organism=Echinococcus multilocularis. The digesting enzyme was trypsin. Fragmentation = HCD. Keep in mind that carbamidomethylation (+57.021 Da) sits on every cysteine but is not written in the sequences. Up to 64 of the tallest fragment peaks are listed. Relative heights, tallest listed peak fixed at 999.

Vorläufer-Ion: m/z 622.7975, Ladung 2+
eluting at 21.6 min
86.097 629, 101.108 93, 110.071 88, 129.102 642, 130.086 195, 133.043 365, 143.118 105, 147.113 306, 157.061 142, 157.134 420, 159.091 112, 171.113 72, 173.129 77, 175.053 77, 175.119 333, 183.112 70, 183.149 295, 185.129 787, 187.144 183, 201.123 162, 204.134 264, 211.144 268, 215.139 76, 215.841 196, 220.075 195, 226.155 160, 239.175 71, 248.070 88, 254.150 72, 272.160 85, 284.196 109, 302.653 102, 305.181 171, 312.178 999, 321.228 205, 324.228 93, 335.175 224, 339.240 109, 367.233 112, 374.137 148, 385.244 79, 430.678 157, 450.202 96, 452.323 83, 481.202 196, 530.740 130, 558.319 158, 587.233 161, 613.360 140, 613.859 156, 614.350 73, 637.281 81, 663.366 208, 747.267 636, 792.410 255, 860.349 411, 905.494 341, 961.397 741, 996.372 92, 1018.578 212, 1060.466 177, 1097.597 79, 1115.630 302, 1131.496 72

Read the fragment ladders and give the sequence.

Precursor m/z 622.7975, charge 2+, neutral mass 1243.580 Da.

Stepping through the y ions from the C-terminus, beginning from water plus a proton (19.018):
y1 175.119: +156.101 = R
y2 312.178: +137.059 = H
y4 587.233: +275.055 = a gap that could be C(+57.02) + D
y5 747.267: +160.034 = C(+57.02)
y6 860.349: +113.082 = L/I
y7 961.397: +101.048 = T
y8 1060.466: +99.069 = V
y9 1131.496: +71.030 = A
Last y -> MH+ (whole peptide): 113.09 = L/I

Series: b; read from: N-terminus; start: a proton (1.007):
b2 185.129: +184.122 = a gap that could be A + L/I
b3 284.196: +99.067 = V
b4 385.244: +101.048 = T

Result: LAVTLC[gap 275.055]HR, incomplete where a mass is shown. L is written for L/I.

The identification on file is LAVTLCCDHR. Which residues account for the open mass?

275.055 = C(cam)D (calculated 275.058)
The whole peptide comes to 1243.580 Da, against 1243.580 measured.

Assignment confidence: firm
Peak labels: 175.119 y1, 312.178 y2, 587.233 y4, 747.267 y5, 374.137 y5++, 860.349 y6, 430.678 y6++, 961.397 y7, 481.202 y7++, 1060.466 y8, 530.740 y8++, 1131.496 y9, 185.129 b2, 284.196 b3, 385.244 b4, 367.233 b4-H2O, 157.134 a2, 143.118 internal AV-CO, 171.113 internal AV, 173.129 internal VT-CO, 183.112 internal VT-H2O, 187.144 internal TL-CO, 201.123 internal VT, 215.139 internal TL, 254.150 internal AVT-H2O, 272.160 internal AVT, 86.097 imm. L/I, 110.071 imm. H, 133.043 imm. C(cam)